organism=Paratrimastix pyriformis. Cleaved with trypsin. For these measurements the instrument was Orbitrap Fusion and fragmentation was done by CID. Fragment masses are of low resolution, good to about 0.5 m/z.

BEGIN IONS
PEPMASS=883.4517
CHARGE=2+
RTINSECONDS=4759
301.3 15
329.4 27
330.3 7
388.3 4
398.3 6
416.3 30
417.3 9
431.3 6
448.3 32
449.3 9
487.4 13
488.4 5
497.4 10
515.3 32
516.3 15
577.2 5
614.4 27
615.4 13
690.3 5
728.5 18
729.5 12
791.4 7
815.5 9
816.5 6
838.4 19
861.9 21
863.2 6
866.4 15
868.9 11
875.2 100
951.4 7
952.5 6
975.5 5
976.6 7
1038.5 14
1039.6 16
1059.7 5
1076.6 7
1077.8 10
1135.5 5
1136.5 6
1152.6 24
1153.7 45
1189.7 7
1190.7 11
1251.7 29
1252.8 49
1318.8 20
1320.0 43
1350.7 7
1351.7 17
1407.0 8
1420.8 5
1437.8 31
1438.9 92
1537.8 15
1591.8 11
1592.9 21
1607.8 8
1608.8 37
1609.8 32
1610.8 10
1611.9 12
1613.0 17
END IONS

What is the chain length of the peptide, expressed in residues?
14 residues.

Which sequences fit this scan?
[+229.1629]-VSVVNSC[+57.0215]TLESGER [very high]

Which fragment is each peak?
448.3 y4 | 690.3 y6 | 791.4 y7 | 951.4 y8 | 1038.5 y9 | 1152.6 y10 | 1251.7 y11 | 1350.7 y12 | 1437.8 y13 | 329.4 b1 | 416.3 b2 | 515.3 b3 | 614.4 b4 | 728.5 b5 | 815.5 b6 | 975.5 b7 | 1076.6 b8 | 1189.7 b9 | 1318.8 b10 | 1591.8 b13 | 431.3 y4-NH3 | 1135.5 y10-NH3 | 1420.8 y13-NH3 | 398.3 b2-H2O | 497.4 b3-H2O | 1059.7 b8-NH3 | 301.3 a1 | 388.3 a2 | 487.4 a3 | 417.3 b2 iso1 | 449.3 y4 iso1 | 516.3 b3 iso1 | 615.4 b4 iso1 | 816.5 b6 iso1

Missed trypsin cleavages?
There are none.

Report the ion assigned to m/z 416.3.
The peak at m/z 416.3 is b2: the first 2 residues (VS), charge 1+.

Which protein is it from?
Membrane protein (PAPYR_5999, A0ABQ8ULF5), residues 162 to 175.